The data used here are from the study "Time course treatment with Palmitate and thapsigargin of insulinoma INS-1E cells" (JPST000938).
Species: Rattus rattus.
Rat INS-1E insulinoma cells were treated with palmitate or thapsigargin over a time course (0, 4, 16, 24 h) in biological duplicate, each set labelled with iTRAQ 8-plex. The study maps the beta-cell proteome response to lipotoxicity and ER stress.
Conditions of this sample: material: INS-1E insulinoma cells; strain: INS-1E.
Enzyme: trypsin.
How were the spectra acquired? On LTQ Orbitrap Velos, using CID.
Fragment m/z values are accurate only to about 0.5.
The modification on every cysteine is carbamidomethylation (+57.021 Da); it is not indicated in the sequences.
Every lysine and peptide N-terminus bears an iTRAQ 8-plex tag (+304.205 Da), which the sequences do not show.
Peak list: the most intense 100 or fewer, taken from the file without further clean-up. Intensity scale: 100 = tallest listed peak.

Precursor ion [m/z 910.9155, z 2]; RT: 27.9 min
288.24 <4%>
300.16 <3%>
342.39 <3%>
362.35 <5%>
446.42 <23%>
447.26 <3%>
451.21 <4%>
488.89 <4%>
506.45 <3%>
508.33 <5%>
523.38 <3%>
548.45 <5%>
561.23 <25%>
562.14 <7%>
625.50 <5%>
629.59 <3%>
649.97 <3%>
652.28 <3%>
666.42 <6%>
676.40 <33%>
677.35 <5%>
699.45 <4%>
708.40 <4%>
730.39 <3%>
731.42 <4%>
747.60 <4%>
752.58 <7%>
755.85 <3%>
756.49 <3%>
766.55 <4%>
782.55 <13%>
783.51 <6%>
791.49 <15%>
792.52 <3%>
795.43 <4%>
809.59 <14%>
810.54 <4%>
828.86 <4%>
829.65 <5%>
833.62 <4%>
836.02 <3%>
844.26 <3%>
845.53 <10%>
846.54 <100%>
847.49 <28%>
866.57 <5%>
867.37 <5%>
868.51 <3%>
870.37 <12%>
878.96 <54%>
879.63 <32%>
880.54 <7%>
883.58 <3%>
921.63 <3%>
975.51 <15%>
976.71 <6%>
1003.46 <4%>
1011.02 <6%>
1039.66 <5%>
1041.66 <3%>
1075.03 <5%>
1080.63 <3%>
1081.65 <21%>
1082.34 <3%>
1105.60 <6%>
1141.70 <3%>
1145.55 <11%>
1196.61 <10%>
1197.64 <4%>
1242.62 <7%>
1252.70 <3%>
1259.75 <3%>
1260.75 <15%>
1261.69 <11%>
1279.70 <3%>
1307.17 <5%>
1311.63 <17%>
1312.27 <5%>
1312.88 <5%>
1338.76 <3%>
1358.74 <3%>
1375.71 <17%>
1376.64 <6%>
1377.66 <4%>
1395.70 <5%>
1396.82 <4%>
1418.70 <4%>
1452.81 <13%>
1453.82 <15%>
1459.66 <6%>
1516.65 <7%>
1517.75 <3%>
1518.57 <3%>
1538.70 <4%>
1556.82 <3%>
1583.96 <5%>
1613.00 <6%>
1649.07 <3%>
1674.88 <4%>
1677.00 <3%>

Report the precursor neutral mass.
The m/z less the proton mass (1.00728), all multiplied by 2, is 1819.816 Da.

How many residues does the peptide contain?
Number of residues: 14.

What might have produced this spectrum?
GGSFEM(+15.99)TDDDSAIR
Assignment confidence: high, 99%
Runners-up: nothing close

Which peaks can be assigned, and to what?
288.24	y2 +IR
446.42	y4 +SA
561.23	y5 +D
676.40	y6 +D
791.49	y7 +D
1039.66	y9 +M(+15.99)T
1459.66	y13
730.39	y13^2+
362.35	b1 +G
506.45	b3 +GS
782.55	b5 +FE
1145.55	b8 +M(+15.99)TD
1260.75	b9 +D
1375.71	b10 +D
342.39	y3-NH3
1242.62	b9-H2O
625.50	a4
447.26	y4 M+1
562.14	y5 M+1
677.35	y6 M+1
783.51	b5 M+1
792.52	y7 M+1
1261.69	b9 M+1
1376.64	b10 M+1

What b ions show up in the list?
b1, b3, b5, b8, b9 and b10.